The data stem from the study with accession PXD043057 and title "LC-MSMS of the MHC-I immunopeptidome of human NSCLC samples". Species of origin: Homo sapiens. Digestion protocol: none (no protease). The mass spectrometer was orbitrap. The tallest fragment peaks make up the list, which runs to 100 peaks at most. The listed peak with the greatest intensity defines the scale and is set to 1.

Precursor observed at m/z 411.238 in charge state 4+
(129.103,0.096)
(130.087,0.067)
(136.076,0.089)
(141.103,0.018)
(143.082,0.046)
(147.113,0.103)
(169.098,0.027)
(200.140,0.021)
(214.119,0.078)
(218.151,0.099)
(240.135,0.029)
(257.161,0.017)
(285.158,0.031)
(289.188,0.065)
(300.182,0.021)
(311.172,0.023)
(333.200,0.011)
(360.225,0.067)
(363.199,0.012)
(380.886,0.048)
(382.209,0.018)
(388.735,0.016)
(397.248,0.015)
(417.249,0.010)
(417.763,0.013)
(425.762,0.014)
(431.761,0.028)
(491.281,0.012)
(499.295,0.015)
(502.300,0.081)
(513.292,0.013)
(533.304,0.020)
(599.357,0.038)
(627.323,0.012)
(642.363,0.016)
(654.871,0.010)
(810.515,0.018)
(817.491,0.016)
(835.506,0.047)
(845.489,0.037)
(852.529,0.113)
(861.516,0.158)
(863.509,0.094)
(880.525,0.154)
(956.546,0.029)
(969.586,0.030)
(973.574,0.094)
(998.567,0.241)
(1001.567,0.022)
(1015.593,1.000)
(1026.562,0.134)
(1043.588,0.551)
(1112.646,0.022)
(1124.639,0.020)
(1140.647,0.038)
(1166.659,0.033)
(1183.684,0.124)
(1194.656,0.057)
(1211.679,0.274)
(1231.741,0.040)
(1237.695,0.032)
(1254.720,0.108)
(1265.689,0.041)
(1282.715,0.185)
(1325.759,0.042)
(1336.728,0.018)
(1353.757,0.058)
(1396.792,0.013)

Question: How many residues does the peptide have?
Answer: The peptide is 16 residues long.

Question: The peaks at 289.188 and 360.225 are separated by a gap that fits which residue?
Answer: Observed difference: 71.037. Matching residue: alanine (A). Residue mass: 71.037.

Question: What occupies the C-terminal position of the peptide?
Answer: The residue is lysine (K).

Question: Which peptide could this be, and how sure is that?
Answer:
  RLRRPGGSYPAAAAAK [99%]

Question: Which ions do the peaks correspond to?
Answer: 1015.593 (a9); 1043.588 (b9); 1211.679 (b11); 1282.715 (b12); 880.525 (b8); 1026.562 (b9-17); 1183.684 (a11); 852.529 (a8); 1254.720 (a12); 147.113 (y1); 218.151 (y2); 129.103 (y1-18); 136.076 (immonium Y); 502.300 (y6); 214.119 (AAA internal); 360.225 (y4); 130.087 (y1-17); 289.188 (y3); 1353.757 (b13); 1194.656 (b11-17); 380.886 (b10^3+); 143.082 (AA internal); 1325.759 (a13); 1265.689 (b12-17); 599.357 (y7); 1140.647 (b10); 285.158 (AAAA internal); 240.135 (PAA internal); 431.761 (b8-18^2+); 169.098 (PA internal); 311.172 (PAAA internal); 1112.646 (a10); 200.140 (y2-18); 300.182 (y7^2+); 382.209 (PAAAA internal); 1336.728 (b13-17); 141.103 (PA-28 internal); 388.735 (b7-17^2+); 397.248 (b7^2+); 513.292 (b9-18^2+)

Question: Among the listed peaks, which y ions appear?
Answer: y1, y2, y3, y4, y6 and y7.

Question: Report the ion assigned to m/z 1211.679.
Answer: It is b11 at m/z 1211.679: the first 11 residues (RLRRPGGSYPA), charge 1+.